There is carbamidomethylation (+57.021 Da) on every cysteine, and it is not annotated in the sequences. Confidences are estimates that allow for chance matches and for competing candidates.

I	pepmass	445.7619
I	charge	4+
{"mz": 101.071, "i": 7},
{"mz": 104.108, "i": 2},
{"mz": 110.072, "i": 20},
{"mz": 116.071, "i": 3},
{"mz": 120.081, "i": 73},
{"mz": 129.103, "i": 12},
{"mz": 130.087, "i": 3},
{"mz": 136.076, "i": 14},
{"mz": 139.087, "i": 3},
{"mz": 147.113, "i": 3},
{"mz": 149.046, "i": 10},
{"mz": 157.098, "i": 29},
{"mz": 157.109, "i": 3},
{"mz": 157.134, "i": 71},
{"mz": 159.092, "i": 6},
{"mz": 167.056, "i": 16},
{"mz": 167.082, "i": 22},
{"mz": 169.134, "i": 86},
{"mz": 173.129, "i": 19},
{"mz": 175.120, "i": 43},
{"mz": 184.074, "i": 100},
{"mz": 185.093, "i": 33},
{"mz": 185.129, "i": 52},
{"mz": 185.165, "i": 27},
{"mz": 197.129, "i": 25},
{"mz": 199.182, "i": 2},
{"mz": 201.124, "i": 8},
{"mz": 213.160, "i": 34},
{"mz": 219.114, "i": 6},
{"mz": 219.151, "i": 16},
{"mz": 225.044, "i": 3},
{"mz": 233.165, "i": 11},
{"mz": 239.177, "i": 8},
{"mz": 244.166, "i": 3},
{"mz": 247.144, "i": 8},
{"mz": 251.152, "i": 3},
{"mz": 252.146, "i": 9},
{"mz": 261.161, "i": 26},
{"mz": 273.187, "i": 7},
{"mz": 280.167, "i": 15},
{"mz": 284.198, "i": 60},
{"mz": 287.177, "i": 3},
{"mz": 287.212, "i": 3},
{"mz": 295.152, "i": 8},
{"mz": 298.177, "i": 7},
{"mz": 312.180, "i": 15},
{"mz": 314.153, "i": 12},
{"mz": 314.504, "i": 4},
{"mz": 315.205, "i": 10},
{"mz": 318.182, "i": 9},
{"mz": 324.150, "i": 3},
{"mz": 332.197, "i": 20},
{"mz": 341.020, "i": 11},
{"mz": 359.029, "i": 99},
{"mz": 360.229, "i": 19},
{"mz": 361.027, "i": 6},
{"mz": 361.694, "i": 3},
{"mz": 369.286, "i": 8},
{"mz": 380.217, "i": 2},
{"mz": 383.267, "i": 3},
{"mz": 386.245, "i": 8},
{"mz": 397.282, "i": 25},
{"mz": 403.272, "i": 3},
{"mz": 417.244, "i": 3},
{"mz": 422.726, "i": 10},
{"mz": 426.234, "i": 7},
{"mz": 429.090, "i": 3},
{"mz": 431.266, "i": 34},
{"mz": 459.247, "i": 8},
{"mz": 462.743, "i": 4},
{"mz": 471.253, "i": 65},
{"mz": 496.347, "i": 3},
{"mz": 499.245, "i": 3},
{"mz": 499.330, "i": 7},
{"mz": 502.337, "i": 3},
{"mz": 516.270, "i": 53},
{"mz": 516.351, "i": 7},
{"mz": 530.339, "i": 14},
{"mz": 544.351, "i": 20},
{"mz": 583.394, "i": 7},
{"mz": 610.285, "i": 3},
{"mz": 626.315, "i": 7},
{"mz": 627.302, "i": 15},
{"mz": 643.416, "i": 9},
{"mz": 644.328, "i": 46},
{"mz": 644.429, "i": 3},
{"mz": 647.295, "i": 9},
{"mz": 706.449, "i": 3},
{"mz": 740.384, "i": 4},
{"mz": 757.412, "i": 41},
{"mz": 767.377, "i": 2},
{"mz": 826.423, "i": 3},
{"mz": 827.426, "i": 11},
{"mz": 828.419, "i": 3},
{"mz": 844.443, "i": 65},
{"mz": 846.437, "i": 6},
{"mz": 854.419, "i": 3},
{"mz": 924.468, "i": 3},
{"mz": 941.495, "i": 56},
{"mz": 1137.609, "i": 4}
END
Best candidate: AIVIFVPVPSLQGFHR
Certainty: 99%
PTMs: none | Formula: C86H134N22O19 | Precursor mass error: -0.6 ppm | Bonds covered: 13 of 15 | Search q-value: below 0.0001 | Observed mass: 1779.018 Da
What each peak is:
ion	m/z
y1	175.120
y2	312.180
y3	459.247
y4	516.270
y5	644.328
y6	757.412
y7	844.443
y7(2+)	422.726
y8	941.495
y8(2+)	471.253
y8(3+)	314.504
y10	1137.609
b2	185.129
b3	284.198
b4	397.282
b5	544.351
b6	643.416
y1-H2O	157.109
y2-NH3	295.152
y4-NH3	499.245
y5-NH3	627.302
y5-NH3(2+)	314.153
y6-NH3	740.384
y7-NH3	827.426
y8-NH3	924.468
y8-NH3(2+)	462.743
a2	157.134
a4	369.286
int PS-CO	157.098
int PS-H2O	167.082
int VP-CO	169.134
int SL-CO	173.129
int PS	185.093
int IV-CO	185.165
int VP	197.129
int SL	201.124
int IV	213.160
int FV-CO	219.151
int IF-CO	233.165
int FV	247.144
int IF	261.161
int PSL-H2O	280.167
int PSL	298.177
int VIF	360.229
int PSLQ	426.234
Q immonium	101.071
H immonium	110.072
F immonium	120.081

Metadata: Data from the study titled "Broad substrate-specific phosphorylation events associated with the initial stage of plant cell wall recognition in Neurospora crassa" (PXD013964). This one is from Neurospora crassa. Sample details: strain: FGSC 2489; genotype: wild type; medium: Vogel's salts, pre-grown on 2% sucrose; treatment: cellobiose; dose: 0.5%; time: 2 minute. Proteins were digested with trypsin. Acquisition instrument: Q Exactive.